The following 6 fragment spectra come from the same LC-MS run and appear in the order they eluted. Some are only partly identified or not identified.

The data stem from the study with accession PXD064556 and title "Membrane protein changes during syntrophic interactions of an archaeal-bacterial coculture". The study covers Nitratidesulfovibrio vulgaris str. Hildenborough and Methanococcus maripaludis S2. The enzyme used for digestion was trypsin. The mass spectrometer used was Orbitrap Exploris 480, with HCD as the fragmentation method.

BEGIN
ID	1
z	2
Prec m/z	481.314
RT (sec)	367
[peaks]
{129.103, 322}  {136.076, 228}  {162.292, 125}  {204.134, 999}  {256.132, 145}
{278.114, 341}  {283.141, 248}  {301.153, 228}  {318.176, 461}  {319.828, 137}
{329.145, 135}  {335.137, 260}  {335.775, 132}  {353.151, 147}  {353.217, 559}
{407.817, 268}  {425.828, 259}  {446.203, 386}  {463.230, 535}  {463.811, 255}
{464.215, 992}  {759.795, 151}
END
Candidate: none found

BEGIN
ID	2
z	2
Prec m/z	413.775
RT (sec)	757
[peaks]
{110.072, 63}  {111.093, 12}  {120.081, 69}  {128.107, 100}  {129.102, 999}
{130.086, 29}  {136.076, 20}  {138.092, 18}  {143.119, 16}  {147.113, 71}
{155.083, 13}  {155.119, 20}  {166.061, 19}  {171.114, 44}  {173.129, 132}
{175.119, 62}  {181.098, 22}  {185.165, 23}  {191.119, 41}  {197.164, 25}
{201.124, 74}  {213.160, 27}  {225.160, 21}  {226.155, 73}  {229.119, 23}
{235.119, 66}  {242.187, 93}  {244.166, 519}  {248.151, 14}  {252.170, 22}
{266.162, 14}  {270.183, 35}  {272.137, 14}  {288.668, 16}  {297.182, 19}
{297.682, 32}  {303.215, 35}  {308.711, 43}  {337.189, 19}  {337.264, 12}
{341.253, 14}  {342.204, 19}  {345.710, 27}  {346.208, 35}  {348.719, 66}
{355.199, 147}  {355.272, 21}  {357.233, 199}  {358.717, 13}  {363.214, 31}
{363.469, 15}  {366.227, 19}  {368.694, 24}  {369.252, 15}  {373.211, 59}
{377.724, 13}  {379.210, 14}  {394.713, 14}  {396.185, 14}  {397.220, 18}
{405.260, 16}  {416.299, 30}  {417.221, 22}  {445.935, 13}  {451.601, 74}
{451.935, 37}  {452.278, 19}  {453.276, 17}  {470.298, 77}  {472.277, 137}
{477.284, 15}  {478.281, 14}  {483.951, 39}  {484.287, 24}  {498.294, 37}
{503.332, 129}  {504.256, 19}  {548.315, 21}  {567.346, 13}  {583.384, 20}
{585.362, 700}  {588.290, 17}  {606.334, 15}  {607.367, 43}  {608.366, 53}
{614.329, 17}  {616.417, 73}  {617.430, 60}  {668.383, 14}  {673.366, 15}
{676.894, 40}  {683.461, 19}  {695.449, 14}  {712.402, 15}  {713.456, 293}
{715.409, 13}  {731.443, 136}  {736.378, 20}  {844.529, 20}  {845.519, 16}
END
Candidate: IKLVEPK [95%]
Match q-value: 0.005
Species: Methanococcus maripaludis
Stretches of unproven order: none
Ions assigned: 129.102 -> y1-H2O, 585.362 -> y5, 244.166 -> y2, 713.456 -> y6, 357.233 -> y6^2, 355.199 -> y3-H2O, 472.277 -> y4, 242.187 -> b2, 470.298 -> int. KLVE, 226.155 -> y2-H2O, 147.113 -> y1, 348.719 -> y6-NH3^2, 373.211 -> y3, 130.086 -> y1-NH3, 225.160 -> b2-NH3, 355.272 -> b3, 583.384 -> b5, 342.204 -> int. LVE, 405.260 -> parent-NH3^2, 695.449 -> y6-H2O, 341.253 -> int. KLV, 567.346 -> y5-H2O, 337.264 -> b3-H2O
Probable co-eluting peptide: VTPHKNQIDLSLKR, charge 4, m/z 412.99; its peaks: 175.119 -> y1, 201.124 -> b2, 303.215 -> y2, 416.299 -> y3, 503.332 -> y4, 616.417 -> y5, 731.443 -> y6, 844.529 -> y7

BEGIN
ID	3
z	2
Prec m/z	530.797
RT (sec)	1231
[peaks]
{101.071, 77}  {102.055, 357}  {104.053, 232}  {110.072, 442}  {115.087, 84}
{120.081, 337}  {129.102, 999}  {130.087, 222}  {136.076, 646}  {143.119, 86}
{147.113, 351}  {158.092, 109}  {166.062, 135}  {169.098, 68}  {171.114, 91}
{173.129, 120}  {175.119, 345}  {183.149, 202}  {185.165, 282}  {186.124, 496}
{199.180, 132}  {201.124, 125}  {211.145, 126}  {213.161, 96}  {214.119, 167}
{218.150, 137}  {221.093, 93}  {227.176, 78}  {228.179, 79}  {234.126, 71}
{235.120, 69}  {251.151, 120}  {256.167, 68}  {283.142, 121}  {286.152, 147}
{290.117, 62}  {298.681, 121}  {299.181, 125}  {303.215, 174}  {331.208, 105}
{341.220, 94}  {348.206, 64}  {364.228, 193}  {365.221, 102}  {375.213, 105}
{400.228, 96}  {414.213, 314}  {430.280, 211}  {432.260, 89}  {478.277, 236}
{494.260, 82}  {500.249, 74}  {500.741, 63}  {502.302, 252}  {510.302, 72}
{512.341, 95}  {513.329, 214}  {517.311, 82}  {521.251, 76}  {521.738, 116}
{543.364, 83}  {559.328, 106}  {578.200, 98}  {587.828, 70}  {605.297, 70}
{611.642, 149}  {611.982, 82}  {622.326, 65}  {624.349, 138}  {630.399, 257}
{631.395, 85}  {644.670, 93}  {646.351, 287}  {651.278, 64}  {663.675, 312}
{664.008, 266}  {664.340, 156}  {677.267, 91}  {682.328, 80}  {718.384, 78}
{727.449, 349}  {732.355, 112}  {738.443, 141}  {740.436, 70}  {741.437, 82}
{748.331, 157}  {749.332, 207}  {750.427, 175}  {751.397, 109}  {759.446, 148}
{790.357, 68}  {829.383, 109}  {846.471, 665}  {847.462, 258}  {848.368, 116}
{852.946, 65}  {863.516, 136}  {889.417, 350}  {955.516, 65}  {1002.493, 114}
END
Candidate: unidentified

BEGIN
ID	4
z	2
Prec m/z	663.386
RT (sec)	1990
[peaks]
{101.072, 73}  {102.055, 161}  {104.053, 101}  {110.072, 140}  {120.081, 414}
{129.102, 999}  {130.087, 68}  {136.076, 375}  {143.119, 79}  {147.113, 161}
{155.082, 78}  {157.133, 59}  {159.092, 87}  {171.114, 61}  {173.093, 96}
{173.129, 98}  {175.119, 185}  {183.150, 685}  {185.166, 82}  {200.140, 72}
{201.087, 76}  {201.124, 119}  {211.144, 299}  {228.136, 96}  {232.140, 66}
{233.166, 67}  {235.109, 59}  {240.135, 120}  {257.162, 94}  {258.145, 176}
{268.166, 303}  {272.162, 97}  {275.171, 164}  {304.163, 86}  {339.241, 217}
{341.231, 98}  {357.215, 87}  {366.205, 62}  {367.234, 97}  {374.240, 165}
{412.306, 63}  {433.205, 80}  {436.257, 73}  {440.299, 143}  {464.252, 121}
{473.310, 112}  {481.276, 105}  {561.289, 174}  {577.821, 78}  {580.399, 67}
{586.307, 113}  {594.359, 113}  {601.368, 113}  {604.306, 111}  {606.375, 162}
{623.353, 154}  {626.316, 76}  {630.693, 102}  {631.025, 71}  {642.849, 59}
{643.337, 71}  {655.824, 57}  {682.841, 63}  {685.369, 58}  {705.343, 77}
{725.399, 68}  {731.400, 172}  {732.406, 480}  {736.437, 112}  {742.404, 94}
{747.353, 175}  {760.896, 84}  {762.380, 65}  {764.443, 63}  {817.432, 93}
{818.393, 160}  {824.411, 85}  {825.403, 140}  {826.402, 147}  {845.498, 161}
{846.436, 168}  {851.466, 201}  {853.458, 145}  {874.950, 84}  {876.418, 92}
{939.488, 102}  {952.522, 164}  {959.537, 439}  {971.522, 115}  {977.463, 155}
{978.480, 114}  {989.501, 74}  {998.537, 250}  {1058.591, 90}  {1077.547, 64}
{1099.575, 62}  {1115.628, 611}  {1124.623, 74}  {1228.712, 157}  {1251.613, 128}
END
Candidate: unassigned
Several fragments fit a peptide of similar m/z: IKDLGVIDFLNSAKEDGR, charge 3, m/z 664.03; its peaks: 175.119 -> y1, 232.140 -> y2, 357.215 -> b3, 604.306 -> y5, 762.380 -> y7, 876.418 -> y8, 989.501 -> y9

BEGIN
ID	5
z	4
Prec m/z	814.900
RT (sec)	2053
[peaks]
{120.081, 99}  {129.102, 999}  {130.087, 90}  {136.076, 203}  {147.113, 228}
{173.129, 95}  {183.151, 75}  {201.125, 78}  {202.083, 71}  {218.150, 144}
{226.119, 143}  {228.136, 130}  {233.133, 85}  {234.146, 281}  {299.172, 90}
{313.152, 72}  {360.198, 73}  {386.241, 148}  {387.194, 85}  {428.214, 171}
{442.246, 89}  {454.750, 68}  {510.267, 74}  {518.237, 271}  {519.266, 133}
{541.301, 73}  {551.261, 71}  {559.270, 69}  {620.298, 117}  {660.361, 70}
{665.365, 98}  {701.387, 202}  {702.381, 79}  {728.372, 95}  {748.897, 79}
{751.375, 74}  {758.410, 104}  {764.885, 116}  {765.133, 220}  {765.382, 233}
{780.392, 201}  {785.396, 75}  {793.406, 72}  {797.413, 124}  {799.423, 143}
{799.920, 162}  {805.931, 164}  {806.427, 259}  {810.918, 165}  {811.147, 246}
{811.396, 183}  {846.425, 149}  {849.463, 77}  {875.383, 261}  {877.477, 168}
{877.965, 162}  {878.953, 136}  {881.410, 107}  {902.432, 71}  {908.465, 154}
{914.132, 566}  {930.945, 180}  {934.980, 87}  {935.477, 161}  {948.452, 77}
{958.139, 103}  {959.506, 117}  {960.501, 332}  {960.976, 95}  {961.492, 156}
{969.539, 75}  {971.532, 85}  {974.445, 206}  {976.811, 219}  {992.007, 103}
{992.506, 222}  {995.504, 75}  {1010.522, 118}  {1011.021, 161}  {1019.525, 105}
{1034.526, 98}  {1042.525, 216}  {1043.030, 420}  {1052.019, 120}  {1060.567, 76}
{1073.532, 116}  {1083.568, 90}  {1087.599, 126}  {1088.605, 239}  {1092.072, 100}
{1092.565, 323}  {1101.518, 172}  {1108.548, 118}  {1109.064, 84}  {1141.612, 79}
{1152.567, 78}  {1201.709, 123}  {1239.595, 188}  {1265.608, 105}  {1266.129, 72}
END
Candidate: not identified

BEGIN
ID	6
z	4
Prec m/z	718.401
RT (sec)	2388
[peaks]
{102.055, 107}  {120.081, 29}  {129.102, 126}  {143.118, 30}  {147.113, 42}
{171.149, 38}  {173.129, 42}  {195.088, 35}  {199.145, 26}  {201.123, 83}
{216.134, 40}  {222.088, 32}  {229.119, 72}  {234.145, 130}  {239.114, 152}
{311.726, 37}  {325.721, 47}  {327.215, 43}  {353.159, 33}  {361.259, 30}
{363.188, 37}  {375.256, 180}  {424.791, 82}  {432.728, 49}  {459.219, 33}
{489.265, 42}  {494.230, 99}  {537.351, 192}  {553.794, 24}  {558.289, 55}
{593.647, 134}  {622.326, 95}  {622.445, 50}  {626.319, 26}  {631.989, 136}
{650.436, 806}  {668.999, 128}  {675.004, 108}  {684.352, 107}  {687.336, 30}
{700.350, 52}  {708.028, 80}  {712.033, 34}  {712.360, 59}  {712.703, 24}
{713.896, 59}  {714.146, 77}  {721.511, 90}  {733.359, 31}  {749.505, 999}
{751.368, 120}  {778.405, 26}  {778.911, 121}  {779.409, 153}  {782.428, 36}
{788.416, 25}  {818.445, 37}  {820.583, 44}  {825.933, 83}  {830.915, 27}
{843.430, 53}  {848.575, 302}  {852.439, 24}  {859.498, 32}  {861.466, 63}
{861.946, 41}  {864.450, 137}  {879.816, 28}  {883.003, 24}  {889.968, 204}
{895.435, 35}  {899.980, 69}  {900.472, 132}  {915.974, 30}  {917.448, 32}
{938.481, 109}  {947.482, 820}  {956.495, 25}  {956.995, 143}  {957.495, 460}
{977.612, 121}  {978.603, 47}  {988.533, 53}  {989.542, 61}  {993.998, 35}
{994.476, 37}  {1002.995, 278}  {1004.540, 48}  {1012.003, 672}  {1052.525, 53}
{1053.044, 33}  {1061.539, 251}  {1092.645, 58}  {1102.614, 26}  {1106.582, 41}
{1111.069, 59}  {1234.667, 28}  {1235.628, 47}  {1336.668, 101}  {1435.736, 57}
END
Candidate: none found